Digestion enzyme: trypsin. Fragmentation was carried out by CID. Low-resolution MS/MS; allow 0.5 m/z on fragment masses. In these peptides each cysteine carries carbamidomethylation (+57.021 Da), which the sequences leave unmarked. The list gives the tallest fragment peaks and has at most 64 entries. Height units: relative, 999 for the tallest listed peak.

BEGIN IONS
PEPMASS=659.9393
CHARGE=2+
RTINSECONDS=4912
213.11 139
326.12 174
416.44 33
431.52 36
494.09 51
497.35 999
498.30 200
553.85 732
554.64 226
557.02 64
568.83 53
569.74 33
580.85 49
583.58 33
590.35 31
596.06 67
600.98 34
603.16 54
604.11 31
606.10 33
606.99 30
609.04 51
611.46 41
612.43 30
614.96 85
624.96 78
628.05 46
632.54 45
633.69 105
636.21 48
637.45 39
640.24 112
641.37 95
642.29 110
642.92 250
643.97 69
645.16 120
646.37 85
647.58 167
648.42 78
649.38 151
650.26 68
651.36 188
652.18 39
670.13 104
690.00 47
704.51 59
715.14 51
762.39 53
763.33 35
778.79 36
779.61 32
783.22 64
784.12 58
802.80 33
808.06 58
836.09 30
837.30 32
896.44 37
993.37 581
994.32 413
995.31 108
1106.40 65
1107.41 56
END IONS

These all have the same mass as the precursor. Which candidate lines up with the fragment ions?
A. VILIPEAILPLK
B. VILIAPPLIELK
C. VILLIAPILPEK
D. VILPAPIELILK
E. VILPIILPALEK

E; VILPIILPALEK. The number of matched b and y ions is 8 for A, 9 for B, 6 for C, 10 for D and 12 for E.

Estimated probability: 0.99
Labelled peaks: b2 (213.11) | b3 (326.12) | y9^2 (497.35) | y10^2 (553.85) | b6 (649.38) | b6 isotope (650.26) | y6 (670.13) | b7 (762.39) | y8 (896.44) | y9 (993.37) | y9 isotope (994.32)